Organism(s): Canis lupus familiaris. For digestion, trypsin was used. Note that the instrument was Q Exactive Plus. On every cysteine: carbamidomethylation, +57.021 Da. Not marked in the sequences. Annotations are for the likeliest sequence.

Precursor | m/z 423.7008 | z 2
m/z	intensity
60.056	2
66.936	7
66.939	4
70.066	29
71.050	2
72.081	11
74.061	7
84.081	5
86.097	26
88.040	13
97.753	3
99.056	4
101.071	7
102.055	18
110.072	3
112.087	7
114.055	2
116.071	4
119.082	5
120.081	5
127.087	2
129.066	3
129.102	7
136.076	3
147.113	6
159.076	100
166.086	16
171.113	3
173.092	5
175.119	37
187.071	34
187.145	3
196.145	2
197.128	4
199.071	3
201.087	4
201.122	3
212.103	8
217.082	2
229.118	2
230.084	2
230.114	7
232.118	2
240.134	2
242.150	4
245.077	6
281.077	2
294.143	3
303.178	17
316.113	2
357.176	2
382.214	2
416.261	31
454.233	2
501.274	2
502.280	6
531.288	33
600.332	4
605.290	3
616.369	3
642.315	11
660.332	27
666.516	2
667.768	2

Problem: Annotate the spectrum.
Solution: 175.119: y(1)+ +R; 303.178: y(2)+ +Q; 416.261: y(3)+ +L; 531.288: y(4)+ +D; 660.332: y(5)+ +E; 187.071: b(2)+ +DA; 316.113: b(3)+ +E; 642.315: y(5)-H2O+; 88.040: a(1)+; 159.076: a(2)+; 173.092: internal AE-CO; 201.087: internal AE; 201.122: internal DL-CO; 217.082: internal ED-CO; 229.118: internal DL; 242.150: internal LQ; 245.077: internal ED; 357.176: internal DLQ; 86.097: Imm-L/I; 101.071: Imm-Q; 102.055: Imm-E; 112.087: Imm-R-NH3

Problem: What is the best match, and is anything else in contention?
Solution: DAEDLQR
Match confidence: high, 95%
Other possibilities: none